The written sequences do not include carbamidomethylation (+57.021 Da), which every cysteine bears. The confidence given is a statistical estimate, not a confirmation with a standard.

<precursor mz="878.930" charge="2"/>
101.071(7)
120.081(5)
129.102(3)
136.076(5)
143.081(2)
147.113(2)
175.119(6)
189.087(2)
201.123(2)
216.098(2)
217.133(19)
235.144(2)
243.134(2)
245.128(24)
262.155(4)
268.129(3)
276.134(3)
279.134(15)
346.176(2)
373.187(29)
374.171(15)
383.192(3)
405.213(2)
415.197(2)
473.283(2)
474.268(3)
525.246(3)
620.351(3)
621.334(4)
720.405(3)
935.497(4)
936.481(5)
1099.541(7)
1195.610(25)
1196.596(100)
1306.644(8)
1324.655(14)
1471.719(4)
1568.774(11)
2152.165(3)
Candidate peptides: {"STPFQPYSEVFGLQ[Deamidated]R": "95%"}
Mods: deamidation on Q14
Formula: C81H117N19O25
Monoisotopic mass: 1755.8468 Da
Explained intensity: 75%
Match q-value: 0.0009
Interpreted peaks: 1196.596 = y10, 373.187 = internal PFQ, 245.128 = internal PF, 217.133 = internal PF-CO, 1324.655 = y11, 1568.774 = y13, 1306.644 = y11-H2O, 101.071 = immonium Q, 1099.541 = y9, 175.119 = y1, 120.081 = immonium F, 136.076 = immonium Y, 936.481 = y8, 621.334 = y5, 1471.719 = y12, 474.268 = y4, 268.129 = b3-H2O, 720.405 = y6, 276.134 = internal FQ, 189.087 = b2, 243.134 = internal LQ[Deamidated], 415.197 = b4-H2O, 346.176 = internal TPF

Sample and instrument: Taxonomy: Nicotiana benthamiana. Sample conditions: material: leaf; extract: streptavidin-enriched biotinylated proteins; treatment: biotin labelling; method: Q Exactive HF, top7; pooled peak list. Proteins were cut into peptides with trypsin. The peak lists were processed by MaxQuant, which moves fragments of known charge to their 1+ m/z.